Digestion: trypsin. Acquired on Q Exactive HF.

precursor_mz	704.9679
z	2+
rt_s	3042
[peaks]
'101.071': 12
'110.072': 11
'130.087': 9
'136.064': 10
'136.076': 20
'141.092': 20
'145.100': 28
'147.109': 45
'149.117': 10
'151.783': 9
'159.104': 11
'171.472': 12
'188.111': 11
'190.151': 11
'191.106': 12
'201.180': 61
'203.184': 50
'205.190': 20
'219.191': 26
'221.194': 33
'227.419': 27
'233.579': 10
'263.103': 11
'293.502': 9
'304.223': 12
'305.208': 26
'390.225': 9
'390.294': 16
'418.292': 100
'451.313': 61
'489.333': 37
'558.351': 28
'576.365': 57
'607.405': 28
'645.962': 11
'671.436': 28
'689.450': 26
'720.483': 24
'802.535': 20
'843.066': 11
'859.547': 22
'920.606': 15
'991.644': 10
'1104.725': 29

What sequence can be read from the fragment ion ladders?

The 2+ precursor ion, m/z 704.9679, has neutral mass 1407.921 Da.

Starting from water plus a proton (19.018), the y series reads from the C-terminus:
y1 451.313: +432.295 = K(+304.21)
y 607.405: +156.092 = a mass that would fit R, or G + V
y 720.483: +113.078 = L/I
y 920.606: +200.123 = a mass that would fit L/I + S, or T + V
y 991.644: +71.038 = A
MH+ minus the last y ion: 417.28 = L/I with the terminal +304.21

Series: b; read from: N-terminus; start: a proton (1.007):
b1 418.292: +417.285 = L/I with the terminal +304.21
b2 489.333: +71.041 = A
b3 576.365: +87.032 = S
b4 689.450: +113.085 = L/I
b5 802.535: +113.085 = L/I
b6 859.547: +57.012 = G
The last b ion falls 531.37 short of MH+ minus water, which corresponds to a mass that would fit K(+304.21) + V

Across the two ladders, b 859.547 to the complement of y 451.313: 99.08 = V

Matched to (+304.21)-LASIIGVK(+304.21), 1407.927 Da calc. The masses do not tell L from I, so that choice is not read from the ladders.

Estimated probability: 99%
Assigned peaks: 451.313 y1 +K(+304.21), 607.405 y3 +GV, 720.483 y4 +I, 920.606 y6 +SI, 991.644 y7 +A, 418.292 b1 +(+304.21)-L, 489.333 b2 +A, 576.365 b3 +S, 689.450 b4 +I, 802.535 b5 +I, 859.547 b6 +G, 558.351 b3-18, 671.436 b4-18